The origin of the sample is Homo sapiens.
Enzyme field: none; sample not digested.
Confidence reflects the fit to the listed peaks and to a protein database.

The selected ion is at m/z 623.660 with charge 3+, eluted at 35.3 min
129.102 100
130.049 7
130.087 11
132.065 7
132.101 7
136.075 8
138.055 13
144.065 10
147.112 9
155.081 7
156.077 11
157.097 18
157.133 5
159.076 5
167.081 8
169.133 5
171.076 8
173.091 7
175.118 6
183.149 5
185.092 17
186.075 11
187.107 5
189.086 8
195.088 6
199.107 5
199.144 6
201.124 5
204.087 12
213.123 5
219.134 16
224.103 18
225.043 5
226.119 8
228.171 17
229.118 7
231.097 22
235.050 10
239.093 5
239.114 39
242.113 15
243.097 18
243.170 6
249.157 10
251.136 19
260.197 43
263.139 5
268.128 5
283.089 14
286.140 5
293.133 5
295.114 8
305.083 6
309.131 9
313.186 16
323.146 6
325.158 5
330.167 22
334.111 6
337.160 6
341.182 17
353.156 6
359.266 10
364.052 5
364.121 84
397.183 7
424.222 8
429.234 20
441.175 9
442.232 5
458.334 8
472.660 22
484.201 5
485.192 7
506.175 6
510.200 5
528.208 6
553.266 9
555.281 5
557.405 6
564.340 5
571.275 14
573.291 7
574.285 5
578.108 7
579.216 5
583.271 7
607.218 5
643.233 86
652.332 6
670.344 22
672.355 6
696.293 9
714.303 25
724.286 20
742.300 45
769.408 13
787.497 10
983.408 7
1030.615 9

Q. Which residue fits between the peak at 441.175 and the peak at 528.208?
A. A gap of 87.033 fits serine (S), residue mass 87.032.

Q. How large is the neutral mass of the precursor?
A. The neutral mass is 1867.958 Da, from (m/z − 1.00728) × 3.

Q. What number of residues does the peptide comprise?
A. It has 18 residues.

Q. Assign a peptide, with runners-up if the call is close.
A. HTSDSDVPSGVTEVVVKL
P(correct): 99%
Runners-up: none

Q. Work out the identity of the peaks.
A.
- b6, 643.233
- b7, 742.300
- y2, 260.197
- b2, 239.114
- a7, 714.303
- internal VTE, 330.167
- b7-H2O, 724.286
- internal VTEV, 429.234
- internal PSG-H2O, 224.103
- internal VPSG, 341.182
- internal PSG, 242.113
- internal PSGVTE, 571.275
- y3, 359.266
- y7, 787.497
- y10, 1030.615
- b4, 441.175
- y4, 458.334
- y1, 132.101
- b10, 983.408
- y5, 557.405
- b5, 528.208
- y2-NH3, 243.170
- b5-H2O, 510.200
- internal PSGVT, 442.232
- y11(2+), 564.340